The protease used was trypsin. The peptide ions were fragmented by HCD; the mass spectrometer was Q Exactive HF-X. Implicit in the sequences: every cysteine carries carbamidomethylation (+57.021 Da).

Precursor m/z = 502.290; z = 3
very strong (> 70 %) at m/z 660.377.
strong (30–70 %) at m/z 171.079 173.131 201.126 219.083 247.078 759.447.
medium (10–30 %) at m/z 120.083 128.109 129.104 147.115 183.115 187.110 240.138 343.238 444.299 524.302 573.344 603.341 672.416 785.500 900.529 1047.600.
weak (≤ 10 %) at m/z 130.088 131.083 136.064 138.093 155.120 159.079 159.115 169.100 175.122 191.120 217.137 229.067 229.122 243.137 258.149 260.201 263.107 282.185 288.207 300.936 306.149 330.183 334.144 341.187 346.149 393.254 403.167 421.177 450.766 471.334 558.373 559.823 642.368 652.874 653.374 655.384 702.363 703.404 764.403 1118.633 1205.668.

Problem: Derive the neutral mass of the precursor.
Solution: Neutral mass = 3 × (m/z − 1.00728) = 1503.848 Da.

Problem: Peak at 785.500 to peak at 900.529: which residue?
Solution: The gap comes to 115.029. The residue that fits is aspartate (D), residue mass 115.027.

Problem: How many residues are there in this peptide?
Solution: 14 residues in total.

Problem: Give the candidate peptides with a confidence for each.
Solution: VTVSAFDINSKPVK (0.99)

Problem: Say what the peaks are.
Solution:
ion	m/z
a2	173.131
b2	201.126
imm(F)	120.083
y11++	603.341
y3	343.238
y8	900.529
y6	672.416
b2-H2O	183.115
y1	147.115
y9++	524.302
y9	1047.600
y1-H2O	129.104
y7	785.500
internal VSA-H2O	240.138
y11	1205.668
y10++	559.823
internal SAFD	421.177
y12++ iso1	653.374
b3-H2O	282.185
y5	558.373
y1-NH3	130.088
y10	1118.633
y12++	652.874
internal AFD	334.144
internal VSA	258.149
y4	471.334
internal NSK	330.183
y13++	703.404
y7++	393.254
y8++	450.766
y6-NH3	655.384
b7-H2O	702.363
internal SAF	306.149
Likely also present: DMVSEGVLR, charge 2, m/z 503.26; its peaks: y1 175.122, b2 247.078, y2 288.207, b3 346.149, y4 444.299, y5 573.344, y6 660.377, y7 759.447